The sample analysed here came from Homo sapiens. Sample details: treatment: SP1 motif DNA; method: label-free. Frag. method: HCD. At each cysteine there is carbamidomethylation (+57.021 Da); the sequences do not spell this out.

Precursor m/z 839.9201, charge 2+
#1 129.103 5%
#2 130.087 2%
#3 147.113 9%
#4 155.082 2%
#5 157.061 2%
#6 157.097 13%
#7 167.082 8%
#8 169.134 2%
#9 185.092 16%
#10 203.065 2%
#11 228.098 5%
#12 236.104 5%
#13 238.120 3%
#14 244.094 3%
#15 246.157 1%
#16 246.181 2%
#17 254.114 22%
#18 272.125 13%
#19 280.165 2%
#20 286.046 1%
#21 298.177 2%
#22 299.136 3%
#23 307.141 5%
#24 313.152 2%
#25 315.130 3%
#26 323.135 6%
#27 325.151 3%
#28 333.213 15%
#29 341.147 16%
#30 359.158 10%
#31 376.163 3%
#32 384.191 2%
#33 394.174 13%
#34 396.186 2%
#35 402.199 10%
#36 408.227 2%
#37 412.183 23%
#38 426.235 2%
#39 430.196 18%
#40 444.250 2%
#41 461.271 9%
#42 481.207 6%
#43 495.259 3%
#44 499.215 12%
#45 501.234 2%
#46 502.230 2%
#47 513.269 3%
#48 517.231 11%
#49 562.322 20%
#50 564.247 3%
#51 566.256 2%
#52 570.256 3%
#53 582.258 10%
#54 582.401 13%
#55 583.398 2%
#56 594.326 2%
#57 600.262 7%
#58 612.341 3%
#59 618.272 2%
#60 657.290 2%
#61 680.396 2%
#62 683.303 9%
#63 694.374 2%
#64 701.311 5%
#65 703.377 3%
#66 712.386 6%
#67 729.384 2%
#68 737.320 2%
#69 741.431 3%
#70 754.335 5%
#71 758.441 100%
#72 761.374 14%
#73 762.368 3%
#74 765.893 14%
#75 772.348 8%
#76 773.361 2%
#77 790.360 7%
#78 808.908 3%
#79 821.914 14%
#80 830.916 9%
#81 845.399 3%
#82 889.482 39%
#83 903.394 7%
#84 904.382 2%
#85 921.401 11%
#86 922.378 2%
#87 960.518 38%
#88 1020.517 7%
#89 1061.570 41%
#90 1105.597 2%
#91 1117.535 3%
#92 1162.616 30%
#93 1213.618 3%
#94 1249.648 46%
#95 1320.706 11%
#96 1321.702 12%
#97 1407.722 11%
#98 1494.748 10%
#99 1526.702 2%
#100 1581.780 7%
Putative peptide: PSSSASTTAMPVTQSVK
Match confidence: secure
Next best: -
Modified residues: none | Formula: C69H119N19O27S | Mass error: +0.8 ppm | Matched intensity: 72% | Backbone bonds with an ion: 15 of 16 | Species: Homo sapiens
Ion assignments: 129.103 [y1-H2O]; 130.087 [y1-NH3]; 147.113 [y1]; 157.097 [a2]; 167.082 [b2-H2O]; 185.092 [b2]; 246.181 [y2]; 254.114 [b3-H2O]; 272.125 [b3]; 280.165 [internal PVT-H2O]; 298.177 [internal PVT]; 333.213 [y3]; 341.147 [b4-H2O]; 359.158 [b4]; 402.199 [a5]; 412.183 [b5-H2O]; 426.235 [internal PVTQ]; 430.196 [b5]; 444.250 [y4-NH3]; 461.271 [y4]; 499.215 [b6-H2O]; 513.269 [internal PVTQS]; 517.231 [b6]; 562.322 [y5]; 600.262 [b7-H2O]; 612.341 [internal PVTQSV]; 618.272 [b7]; 701.311 [b8-H2O]; 758.441 [y7]; 762.368 [a9]; 772.348 [b9-H2O]; 790.360 [b9]; 830.916 [precursor-H2O²⁺]; 889.482 [y8]; 903.394 [b10-H2O]; 921.401 [b10]; 960.518 [y9]; 1061.570 [y10]; 1117.535 [b12]; 1162.616 [y11]; 1249.648 [y12]; 1407.722 [y14]; 1494.748 [y15]; 1581.780 [y16]